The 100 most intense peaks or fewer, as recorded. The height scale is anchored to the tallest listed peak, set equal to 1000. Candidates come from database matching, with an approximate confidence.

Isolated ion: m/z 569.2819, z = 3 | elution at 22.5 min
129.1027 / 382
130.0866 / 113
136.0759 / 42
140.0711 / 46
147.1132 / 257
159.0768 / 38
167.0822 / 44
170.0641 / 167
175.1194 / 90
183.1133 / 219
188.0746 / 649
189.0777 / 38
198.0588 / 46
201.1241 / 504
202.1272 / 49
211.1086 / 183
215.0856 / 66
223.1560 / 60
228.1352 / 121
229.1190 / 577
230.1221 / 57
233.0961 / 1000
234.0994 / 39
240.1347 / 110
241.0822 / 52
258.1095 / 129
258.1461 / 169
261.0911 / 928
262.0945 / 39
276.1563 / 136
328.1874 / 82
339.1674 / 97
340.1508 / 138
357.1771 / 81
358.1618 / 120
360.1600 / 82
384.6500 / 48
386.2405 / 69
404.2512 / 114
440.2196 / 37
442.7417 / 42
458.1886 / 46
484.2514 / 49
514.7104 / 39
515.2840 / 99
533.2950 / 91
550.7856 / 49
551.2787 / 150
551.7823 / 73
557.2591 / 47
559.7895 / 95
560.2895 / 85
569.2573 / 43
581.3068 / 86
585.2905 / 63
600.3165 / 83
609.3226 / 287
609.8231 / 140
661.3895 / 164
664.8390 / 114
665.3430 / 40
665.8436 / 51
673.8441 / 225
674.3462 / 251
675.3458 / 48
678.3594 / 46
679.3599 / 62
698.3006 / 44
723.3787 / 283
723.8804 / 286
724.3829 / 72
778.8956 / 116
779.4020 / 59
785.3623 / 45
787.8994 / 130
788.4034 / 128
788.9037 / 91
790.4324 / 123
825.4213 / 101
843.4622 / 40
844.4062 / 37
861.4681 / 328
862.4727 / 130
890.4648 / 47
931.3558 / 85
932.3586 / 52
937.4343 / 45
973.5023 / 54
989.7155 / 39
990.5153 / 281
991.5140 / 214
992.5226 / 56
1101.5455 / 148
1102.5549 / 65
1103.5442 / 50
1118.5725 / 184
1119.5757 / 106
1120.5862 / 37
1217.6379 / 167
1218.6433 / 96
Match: MEVEVQEAEKEKEK
Confidence: 0.99
Modified residues: none | Molecular formula: C71H120N18O28S | Calculated monoisotopic mass: 1704.8240 Da | Error: -0.1 ppm | Bond coverage: 13 of 13 | Organism: Dicentrarchus labrax | Observed mass: 1704.824 Da
Marked peaks:
- 129.1027: y1-H2O
- 130.0866: y1-NH3
- 147.1132: y1
- 201.1241: internal EV-CO
- 202.1272: internal EV-CO M+1
- 211.1086: internal EV-H2O
- 228.1352: internal VQ
- 229.1190: internal EV
- 230.1221: internal EV M+1
- 233.0961: a2
- 234.0994: a2 M+1
- 258.1095: internal QE
- 258.1461: y2-H2O
- 261.0911: b2
- 262.0945: b2 M+1
- 276.1563: y2
- 328.1874: internal VEV
- 339.1674: internal EVQ-H2O
- 340.1508: internal EVE-H2O
- 357.1771: internal EVQ
- 358.1618: internal EVE
- 360.1600: b3
- 386.2405: y3-H2O
- 404.2512: y3
- 458.1886: internal QEAE
- 515.2840: y4-H2O
- 533.2950: y4
- 550.7856: y9-H2O++
- 551.2787: y9-NH3++
- 551.7823: y9-NH3++ M+1
- 559.7895: y9++
- 560.2895: y9++ M+1
- 600.3165: y10-H2O++
- 609.3226: y10++
- 609.8231: y10++ M+1
- 661.3895: y5
- 664.8390: y11-H2O++
- 665.3430: y11-H2O++ M+1
- 665.8436: y11-H2O++ M+2
- 673.8441: y11++
- 674.3462: y11++ M+1
- 723.3787: y12++
- 723.8804: y12++ M+1
- 724.3829: y12++ M+2
- 778.8956: y13-H2O++
- 779.4020: y13-H2O++ M+1
- 787.8994: y13++
- 788.4034: y13++ M+1
- 788.9037: y13++ M+2
- 790.4324: y6
- 843.4622: y7-H2O
- 861.4681: y7
- 862.4727: y7 M+1
- 990.5153: y8
- 991.5140: y8 M+1
- 992.5226: y8 M+2
- 1101.5455: y9-NH3
- 1102.5549: y9-NH3 M+1
- 1118.5725: y9
- 1119.5757: y9 M+1
- 1120.5862: y9 M+2
- 1217.6379: y10
- 1218.6433: y10 M+1

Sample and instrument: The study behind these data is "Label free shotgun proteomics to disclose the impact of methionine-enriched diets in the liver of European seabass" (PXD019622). The sample derives from Dicentrarchus labrax. The sample: material: liver; time: 85 days of feeding. Proteins were digested with trypsin. Instrument used: Q Exactive.